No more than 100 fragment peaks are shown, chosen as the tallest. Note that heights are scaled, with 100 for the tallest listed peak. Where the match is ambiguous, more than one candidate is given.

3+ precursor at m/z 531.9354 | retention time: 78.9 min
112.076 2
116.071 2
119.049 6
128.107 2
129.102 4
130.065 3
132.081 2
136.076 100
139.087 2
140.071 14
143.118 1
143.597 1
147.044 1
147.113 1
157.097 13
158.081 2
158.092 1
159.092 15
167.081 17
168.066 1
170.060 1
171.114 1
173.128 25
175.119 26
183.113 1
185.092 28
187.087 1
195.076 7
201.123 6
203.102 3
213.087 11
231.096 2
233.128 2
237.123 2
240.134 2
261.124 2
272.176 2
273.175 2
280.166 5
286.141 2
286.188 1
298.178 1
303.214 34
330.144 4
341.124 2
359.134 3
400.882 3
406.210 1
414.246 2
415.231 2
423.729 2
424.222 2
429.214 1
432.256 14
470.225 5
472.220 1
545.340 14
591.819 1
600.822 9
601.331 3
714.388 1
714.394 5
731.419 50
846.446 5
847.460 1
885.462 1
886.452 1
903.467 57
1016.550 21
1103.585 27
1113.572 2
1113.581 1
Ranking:
1. ETYPSIGDWLEKR - 0.99
Modifications: none
Molecular formula: C72H108N18O23
Calculated monoisotopic mass: 1592.7835 Da
Mass error: +0.6 ppm
Explained intensity: 88%
Backbone bonds with an ion: 11 of 12
Source protein: Poly(3-hydroxyalkanoate) polymerase subunit PhaC (phaC, A0A0B6AHH5)
Species: Priestia megaterium
Precursor neutral mass: 1592.784 Da
Stretches of unproven order: E1-T2
Fragment matches:
y1	175.119
y2	303.214
y3	432.256
y4	545.340
y4++	273.175
y5	731.419
y6	846.446
y6++	423.729
y7	903.467
y8	1016.550
y9	1103.585
y10++	600.822
y10+++	400.882
b2	231.096
y1-NH3	158.092
y2-NH3	286.188
y2-NH3++	143.597
y3-H2O	414.246
y3-NH3	415.231
y5-NH3	714.394
y7-H2O	885.462
y10-H2O++	591.819
b2-H2O	213.087
a2	203.102
internal IG-CO	143.118
internal PS-CO	157.097
internal PS-H2O	167.081
internal IG	171.114
internal SI-CO	173.128
internal SI-H2O	183.113
internal PS	185.092
internal SI	201.123
internal YP-CO	233.128
internal YP	261.124
internal PSI-H2O	280.166
internal IGD	286.141
internal PSI	298.178
internal GDW	359.134
internal WLE	429.214
internal PSIGD	470.225
internal IGDW	472.220
imm(Y)	136.076
imm(W)	159.092

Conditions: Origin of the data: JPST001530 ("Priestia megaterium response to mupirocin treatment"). Sampled organism(s): Priestia megaterium NBRC 15308 = ATCC 14581. The sample: strain: NBRC 15308 (ATCC 14581). For digestion, trypsin was used. Acquisition instrument: Q Exactive.